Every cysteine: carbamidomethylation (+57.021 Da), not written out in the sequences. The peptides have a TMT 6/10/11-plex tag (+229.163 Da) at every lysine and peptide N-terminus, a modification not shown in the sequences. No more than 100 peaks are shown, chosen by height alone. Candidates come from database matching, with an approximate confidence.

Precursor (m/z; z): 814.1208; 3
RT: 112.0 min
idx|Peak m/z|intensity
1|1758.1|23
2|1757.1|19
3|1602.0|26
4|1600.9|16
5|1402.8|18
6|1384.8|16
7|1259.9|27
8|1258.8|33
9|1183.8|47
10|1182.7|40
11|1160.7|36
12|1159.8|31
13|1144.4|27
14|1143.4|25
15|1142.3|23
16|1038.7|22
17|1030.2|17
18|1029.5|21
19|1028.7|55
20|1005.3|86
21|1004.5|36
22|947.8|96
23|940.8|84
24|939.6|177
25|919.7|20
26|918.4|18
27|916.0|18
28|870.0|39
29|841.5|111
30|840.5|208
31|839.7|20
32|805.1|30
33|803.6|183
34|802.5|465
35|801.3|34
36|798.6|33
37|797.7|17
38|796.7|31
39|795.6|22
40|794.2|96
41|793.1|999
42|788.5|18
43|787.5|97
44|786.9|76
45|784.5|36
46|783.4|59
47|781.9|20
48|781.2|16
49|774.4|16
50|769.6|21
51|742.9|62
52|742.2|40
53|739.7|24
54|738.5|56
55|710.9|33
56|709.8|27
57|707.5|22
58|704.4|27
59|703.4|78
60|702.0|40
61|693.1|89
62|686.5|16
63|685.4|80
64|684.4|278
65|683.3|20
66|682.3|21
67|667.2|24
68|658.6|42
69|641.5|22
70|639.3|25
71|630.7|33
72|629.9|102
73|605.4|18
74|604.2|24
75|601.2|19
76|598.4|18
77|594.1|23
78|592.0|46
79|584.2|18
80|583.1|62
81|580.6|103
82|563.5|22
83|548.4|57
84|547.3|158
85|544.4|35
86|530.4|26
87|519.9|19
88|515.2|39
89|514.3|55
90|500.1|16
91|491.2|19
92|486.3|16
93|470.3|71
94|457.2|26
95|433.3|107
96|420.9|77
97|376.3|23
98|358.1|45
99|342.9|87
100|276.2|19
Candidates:
1. NM[+15.9949]IVVPEMVGSVVGVHNGK (99%)
Protein: 40S ribosomal protein S15-3 (PAPYR_5395, A0ABQ8UHZ8)
Residues: 100-118
Neutral mass: 2439.341 Da
Order not shown by the fragments: N1-I3, P6-E7, G14-V15, G18-K19
Peak identities:
342.9: y(4)(2+)
420.9: y(6)(2+)
433.3: y(2)
470.3: y(7)(2+)
530.4: y(3)-17
547.3: y(3)
548.4: y(3) iso1
563.5: y(9)(2+)
592.0: y(10)(2+)
604.2: b(3)
629.9: b(9)(2+)
641.5: y(11)(2+)
684.4: y(4)
693.1: b(11)-18(2+)
702.0: b(11)(2+)
703.4: b(4)
704.4: b(4) iso1
802.5: b(5)
803.6: b(5) iso1
840.5: y(6)
841.5: y(6) iso1
939.6: y(7)
940.8: y(7) iso1
947.8: b(16)(2+)
1004.5: b(17)(2+)
1028.7: b(7)
1029.5: b(7) iso1
1038.7: y(8)
1159.8: b(8)
1182.7: y(10)
1258.8: b(9)
1259.9: b(9) iso1
1402.8: b(11)
1600.9: b(13)
1757.1: b(15)
1758.1: b(15) iso1

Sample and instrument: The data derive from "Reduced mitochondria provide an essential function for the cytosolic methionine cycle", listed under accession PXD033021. Sample origin: Paratrimastix pyriformis. Proteolysis was carried out with trypsin. MS instrument: Orbitrap Fusion | fragmentation: CID. MS2 resolution: low (0.5 m/z tolerance).